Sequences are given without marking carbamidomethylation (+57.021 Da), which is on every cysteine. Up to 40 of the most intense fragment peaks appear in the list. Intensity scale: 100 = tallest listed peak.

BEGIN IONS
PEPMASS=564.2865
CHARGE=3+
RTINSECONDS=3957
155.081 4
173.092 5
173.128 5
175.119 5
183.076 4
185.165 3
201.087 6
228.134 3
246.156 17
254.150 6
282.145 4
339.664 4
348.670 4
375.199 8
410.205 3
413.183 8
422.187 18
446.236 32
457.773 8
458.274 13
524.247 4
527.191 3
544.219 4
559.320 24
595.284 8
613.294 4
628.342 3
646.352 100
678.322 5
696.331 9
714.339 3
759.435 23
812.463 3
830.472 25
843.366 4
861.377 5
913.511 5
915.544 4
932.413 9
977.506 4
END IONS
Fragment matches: 646.352 -> y6, 446.236 -> y4, 830.472 -> y8, 559.320 -> y5, 759.435 -> y7, 246.156 -> y2, 696.331 -> b7-H2O, 932.413 -> b9, 375.199 -> y3, 595.284 -> b6-H2O, 201.087 -> b2, 913.511 -> y9-CH4SO, 175.119 -> y1, 173.092 -> a2, 861.377 -> b8, 183.076 -> b2-H2O, 977.506 -> y9, 843.366 -> b8-H2O, 282.145 -> b3-H2O, 613.294 -> b6, 524.247 -> b5-H2O, 714.339 -> b7, 228.134 -> int(VQ), 812.463 -> y8-H2O, 410.205 -> b4-H2O, 628.342 -> y6-H2O
Best match: EAVQNATM(ox)ALSLAEAR
Estimated probability: 0.99
Other contenders: -
Theoretical neutral mass: 1689.8356 Da | Mass error: +1.2 ppm | Explained intensity: 78% | Protein: K(+) efflux antiporter 2 (KIW84_045189, A0A9D4XHX9) | Position in protein: 191-206 | Species: Pisum sativum | Measured neutral mass: 1689.838 Da

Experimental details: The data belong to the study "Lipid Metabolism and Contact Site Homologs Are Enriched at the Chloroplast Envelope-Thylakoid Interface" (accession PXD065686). The specimen is from Lathyrus oleraceus. Conditions of this sample: material: chloroplast membrane fraction; extract: sucrose gradient membrane fraction, in-gel tryptic digest. The digestion used trypsin. Measurements were performed with Orbitrap Eclipse as the instrument.